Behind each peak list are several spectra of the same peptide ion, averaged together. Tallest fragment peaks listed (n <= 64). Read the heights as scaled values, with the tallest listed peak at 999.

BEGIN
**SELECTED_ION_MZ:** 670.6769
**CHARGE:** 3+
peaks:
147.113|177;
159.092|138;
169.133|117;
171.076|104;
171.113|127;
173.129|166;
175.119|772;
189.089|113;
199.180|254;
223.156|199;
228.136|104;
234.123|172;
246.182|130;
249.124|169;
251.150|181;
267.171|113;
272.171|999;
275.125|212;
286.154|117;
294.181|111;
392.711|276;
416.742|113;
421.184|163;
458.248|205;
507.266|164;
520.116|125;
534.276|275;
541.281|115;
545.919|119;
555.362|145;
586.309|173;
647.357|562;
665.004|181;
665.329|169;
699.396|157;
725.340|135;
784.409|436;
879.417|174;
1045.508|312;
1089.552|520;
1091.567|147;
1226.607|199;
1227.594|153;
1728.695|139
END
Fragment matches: y1 +R = 175.12, y3 +MD = 421.18, y4 +L = 534.28, y5 +L = 647.36, y6 +H = 784.41, y6²⁺ = 392.71, b4²⁺ = 228.14, b5 +M = 586.31, b6 +I = 699.40, b9 +FQD = 1089.55, b10 +H = 1226.61, precursor-NH3³⁺ = 665.00, precursor-NH3³⁺+i = 665.33, b10+i = 1227.59
Candidate peptides:
1) RQIGMIFQDHHLLMDR	almost certain, 99%
Modifications: none; Elemental formula: C87H140N28O23S2; Calculated mass: 2009.0088 Da; Bond coverage: 9 of 15; Protein: Cell division ATP-binding protein FtsE (ftsE, P0A9R7); Residues: 79-94; Species: Escherichia coli; Stretches of unproven order: R1-G4, F7-D9, M14-D15

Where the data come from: The sample was taken from Escherichia coli. The peptide ions were fragmented by HCD.